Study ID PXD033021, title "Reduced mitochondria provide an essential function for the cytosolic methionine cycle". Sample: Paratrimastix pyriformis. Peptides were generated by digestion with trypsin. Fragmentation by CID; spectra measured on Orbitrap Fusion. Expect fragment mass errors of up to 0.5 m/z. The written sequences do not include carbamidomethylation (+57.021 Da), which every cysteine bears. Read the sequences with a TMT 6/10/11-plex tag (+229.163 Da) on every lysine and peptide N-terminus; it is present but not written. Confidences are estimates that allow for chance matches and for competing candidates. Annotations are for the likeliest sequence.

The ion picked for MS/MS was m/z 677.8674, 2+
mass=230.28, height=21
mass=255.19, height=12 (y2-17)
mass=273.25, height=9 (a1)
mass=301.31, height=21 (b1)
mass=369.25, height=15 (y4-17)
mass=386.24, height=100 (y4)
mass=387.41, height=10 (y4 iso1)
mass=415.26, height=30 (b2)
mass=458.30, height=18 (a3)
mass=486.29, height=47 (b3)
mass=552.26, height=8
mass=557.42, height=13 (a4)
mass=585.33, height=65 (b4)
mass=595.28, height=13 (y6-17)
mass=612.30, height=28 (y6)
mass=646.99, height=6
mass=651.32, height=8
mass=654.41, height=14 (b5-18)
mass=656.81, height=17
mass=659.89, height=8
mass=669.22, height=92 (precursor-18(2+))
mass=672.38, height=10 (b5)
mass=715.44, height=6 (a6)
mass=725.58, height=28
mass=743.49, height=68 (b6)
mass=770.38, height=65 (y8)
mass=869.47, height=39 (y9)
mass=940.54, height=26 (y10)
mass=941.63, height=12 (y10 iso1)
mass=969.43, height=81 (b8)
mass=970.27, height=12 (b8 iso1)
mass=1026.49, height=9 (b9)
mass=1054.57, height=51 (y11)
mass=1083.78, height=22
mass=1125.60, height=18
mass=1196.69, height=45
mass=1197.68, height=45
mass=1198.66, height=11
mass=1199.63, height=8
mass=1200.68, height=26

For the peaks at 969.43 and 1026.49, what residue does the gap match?
Delta = 57.06; match: glycine (G) (residue mass 57.02).

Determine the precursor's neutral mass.
The expression (m/z − 1.00728) × 2 evaluates to 1353.720 Da.

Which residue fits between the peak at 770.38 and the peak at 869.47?
The difference is 99.09, which corresponds to valine (V), residue mass 99.07.

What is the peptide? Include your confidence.
1. ANAVSAPEGGPR - very strong, 99%

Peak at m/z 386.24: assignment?
At m/z 386.24: y4, corresponding to the last 4 residues (GGPR), charge 1+.

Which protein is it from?
Uncharacterized protein (PAPYR_7772, A0ABQ8UHE5), residues 1272 to 1283.

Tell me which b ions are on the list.
b1, b2, b3, b4, b5, b6, b8 and b9.

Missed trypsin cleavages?
No.